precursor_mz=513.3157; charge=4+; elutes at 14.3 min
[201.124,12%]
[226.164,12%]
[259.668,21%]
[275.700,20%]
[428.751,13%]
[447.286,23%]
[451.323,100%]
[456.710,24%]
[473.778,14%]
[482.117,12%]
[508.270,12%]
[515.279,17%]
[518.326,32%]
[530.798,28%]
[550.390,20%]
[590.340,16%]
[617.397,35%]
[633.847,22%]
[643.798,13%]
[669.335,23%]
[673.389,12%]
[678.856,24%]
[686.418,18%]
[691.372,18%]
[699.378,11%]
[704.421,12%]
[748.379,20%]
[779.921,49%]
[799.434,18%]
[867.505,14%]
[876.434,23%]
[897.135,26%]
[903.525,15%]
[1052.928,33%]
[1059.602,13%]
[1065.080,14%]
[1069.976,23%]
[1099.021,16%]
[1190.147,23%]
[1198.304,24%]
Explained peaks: 226.164 (y1^2); 275.700 (y2^2); 447.286 (b2); 451.323 (y1); 518.326 (b3); 550.390 (y2); 617.397 (b4); 686.418 (b5-H2O); 704.421 (b5)
Proposed peptide: (tmtpro)-AAAVSLENVLLDVK(tmtpro) (90%)
Formula: C80[13C]14H162N18[15N]4O27; Monoisotopic mass: 2049.2331 Da; Precursor mass error: +0.3 ppm; Intensity explained: 31%; Bond coverage: 6 of 13; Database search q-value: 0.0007; Residues whose order the peaks leave open: A1-A2, L6-D12

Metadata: Source species: Homo sapiens. Sample conditions: run type: fraction series; material: spinal cord tissue; extract: high-pH reversed-phase peptide fraction; fraction: 06. The digesting enzyme was trypsin. The peptide ions were fragmented by HCD; the mass spectrometer was Orbitrap Astral.